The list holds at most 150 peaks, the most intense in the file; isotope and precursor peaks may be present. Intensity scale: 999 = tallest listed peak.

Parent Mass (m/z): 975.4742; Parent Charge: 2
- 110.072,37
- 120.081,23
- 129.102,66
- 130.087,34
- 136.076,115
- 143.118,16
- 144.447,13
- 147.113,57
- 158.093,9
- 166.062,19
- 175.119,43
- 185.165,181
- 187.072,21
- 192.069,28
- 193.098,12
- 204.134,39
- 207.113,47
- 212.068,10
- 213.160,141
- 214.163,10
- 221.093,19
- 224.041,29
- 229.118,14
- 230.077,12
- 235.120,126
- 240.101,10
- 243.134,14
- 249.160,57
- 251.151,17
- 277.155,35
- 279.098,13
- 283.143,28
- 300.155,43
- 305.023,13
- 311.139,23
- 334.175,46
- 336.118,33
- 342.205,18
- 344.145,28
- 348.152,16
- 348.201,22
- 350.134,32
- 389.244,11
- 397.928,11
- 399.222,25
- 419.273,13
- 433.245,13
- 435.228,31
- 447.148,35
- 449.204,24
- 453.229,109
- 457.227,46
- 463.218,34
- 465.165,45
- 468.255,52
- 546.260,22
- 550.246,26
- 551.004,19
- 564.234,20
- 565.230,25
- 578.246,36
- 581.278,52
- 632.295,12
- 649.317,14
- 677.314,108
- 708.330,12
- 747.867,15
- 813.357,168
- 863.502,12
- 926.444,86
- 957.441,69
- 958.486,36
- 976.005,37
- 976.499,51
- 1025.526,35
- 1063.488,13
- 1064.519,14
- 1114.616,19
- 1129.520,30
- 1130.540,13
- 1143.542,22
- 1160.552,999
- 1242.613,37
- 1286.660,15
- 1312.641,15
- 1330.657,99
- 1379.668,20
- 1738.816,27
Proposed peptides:
* IVEDYGIPHISTGDMFR (confidence 99%)
Modified residues: none
Calculated monoisotopic mass: 1948.9353 Da
Precursor mass error: -0.7 ppm
Explained intensity: 63%
Backbone bonds with an ion: 10 of 16
Protein match: Adenylate kinase (adk, P16304)
Protein positions: 20-36
Observed mass: 1948.934 Da
Fragment ions:
y10 1160.552
a2 185.165
y7 813.357
b2 213.160
int PH 235.120
Imm-Y 136.076
y3 453.229
b6 677.314
y12 1330.657
y8 926.444
int YGI 334.175
b4 457.227
int EDYG 465.165
y1 175.119
Imm-H 110.072
int DYG 336.118
int VED 344.145
y4-H2O 550.246
int DYGI 449.204
Imm-F 120.081
int IPH 348.201
int YG 221.093
b3 342.205
int HI 251.151
y12-H2O 1312.641
a6 649.317
int VE 229.118
int DY 279.098
int YG-CO 193.098
b2 iso1 214.163
y1-NH3 158.093

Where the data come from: Derived from Bacillus subtilis subsp. subtilis str. 168. Recorded for this sample: strain: 168. Cleaved with trypsin. Instrument used: Q Exactive.